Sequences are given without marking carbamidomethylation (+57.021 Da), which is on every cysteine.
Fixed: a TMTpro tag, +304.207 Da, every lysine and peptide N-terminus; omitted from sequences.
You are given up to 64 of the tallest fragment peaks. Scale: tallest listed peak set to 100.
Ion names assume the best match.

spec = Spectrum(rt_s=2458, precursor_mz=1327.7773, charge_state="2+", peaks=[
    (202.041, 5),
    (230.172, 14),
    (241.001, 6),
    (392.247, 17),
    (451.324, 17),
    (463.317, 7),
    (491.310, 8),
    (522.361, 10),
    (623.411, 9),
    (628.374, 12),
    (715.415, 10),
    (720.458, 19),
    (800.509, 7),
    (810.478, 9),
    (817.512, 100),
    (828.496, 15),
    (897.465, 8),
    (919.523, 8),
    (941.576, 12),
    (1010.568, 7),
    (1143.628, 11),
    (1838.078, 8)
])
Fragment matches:
y1 451.324
y2 522.361
y3 623.411
y4 720.458
y5 817.512
b1 392.247
b2 491.310
b3 628.374
b4 715.415
b5 828.496
b6 941.576
b8 1143.628
b11(2+) 919.523
b5-H2O 810.478
a2 463.317
Peptide matches:
- SVHSLISDFKDPPTAK 0.99
Molecular formula: C102[13C]21H199N23[15N]6O34; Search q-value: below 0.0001; Organism: Mus musculus; Precursor neutral mass: 2653.540 Da; Stretches of unproven order: S7-D8, F9-D11

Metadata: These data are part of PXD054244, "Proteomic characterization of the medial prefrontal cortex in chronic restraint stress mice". Sample organism: Mus musculus. Experimental condition: material: medial prefrontal cortex. Cleaved with trypsin. Mass spectrometer: Orbitrap Fusion Lumos.